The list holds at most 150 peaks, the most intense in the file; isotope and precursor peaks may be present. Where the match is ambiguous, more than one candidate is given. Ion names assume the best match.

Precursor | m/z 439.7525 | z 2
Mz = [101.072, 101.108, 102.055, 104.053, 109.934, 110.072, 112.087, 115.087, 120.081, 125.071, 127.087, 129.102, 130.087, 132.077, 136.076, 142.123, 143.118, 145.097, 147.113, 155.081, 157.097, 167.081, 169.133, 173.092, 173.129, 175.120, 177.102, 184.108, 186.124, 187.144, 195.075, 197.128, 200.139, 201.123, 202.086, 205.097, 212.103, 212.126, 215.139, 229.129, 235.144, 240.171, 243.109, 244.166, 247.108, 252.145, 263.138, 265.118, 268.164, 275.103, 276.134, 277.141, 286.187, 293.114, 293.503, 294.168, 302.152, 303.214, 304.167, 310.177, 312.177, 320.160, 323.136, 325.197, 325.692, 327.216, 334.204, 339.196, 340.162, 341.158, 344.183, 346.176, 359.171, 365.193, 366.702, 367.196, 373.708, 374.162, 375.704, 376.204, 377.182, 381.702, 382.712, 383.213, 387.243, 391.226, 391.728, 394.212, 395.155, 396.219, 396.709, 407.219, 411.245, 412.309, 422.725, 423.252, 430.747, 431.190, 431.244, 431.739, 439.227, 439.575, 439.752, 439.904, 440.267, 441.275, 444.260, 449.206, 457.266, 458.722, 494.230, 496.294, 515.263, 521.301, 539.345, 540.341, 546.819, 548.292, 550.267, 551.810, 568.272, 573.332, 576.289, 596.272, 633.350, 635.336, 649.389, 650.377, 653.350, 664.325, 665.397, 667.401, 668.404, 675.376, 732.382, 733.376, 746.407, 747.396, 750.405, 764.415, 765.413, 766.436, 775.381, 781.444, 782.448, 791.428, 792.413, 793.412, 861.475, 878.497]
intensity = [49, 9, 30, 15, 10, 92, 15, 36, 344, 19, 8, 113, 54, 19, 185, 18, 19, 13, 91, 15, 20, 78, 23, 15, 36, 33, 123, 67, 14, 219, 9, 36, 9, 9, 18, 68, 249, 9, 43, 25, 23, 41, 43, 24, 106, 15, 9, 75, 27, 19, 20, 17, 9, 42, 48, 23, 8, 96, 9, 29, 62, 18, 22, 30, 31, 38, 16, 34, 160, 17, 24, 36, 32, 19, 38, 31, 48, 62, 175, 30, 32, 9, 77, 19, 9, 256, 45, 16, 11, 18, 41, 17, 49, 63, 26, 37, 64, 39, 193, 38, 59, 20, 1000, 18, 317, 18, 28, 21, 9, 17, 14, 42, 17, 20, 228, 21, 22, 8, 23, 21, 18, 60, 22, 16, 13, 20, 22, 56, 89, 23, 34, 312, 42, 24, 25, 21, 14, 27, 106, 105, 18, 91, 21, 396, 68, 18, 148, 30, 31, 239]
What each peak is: imm. Q at 101.072, imm. K at 101.108, imm. H at 110.072, imm. R-NH3 at 112.087, y1-H2O at 129.102, y1-NH3 at 130.087, y1 at 147.113, a2 at 184.108, b2-NH3 at 195.075, b2 at 212.103, y2-NH3 at 286.187, y2 at 303.214, b3-NH3 at 323.136, y5-NH3++ at 325.692, y5++ at 334.204, b3 at 340.162, internal QVH at 365.193, b6++ at 366.702, y6-NH3++ at 382.712, y6-NH3++ isotope at 383.213, y6++ at 391.226, y6++ isotope at 391.728, y3-NH3 at 423.252, prec-H2O++ at 430.747, prec++ at 439.752, y4 at 539.345, a5 at 548.292, b5 at 576.289, y5-NH3 at 650.377, y5 at 667.401, y5 isotope at 668.404, y6-NH3 at 764.415, y6-NH3 isotope at 765.413, y6 at 781.444, y6 isotope at 782.448, prec at 878.497
Best candidate: PNQVHRK [good, 95%]
Modifications: none; Molecular formula: C37H63N15O10; Mass error: +2.5 ppm; Explained intensity: 46%; Precursor neutral mass: 877.490 Da; Peptide ends: one end was not made by the enzyme; Order not fixed by the main ion series: V4-H5

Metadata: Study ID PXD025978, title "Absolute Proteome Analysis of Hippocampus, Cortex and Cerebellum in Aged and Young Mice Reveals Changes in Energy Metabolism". Source organism: Mus musculus. Sample details: strain: C57BL/10J; extract: SDS lysate, MED FASP LysC and trypsin digest. The enzyme used for digestion was trypsin. Precursors were fragmented using HCD; instrument: Q Exactive HF.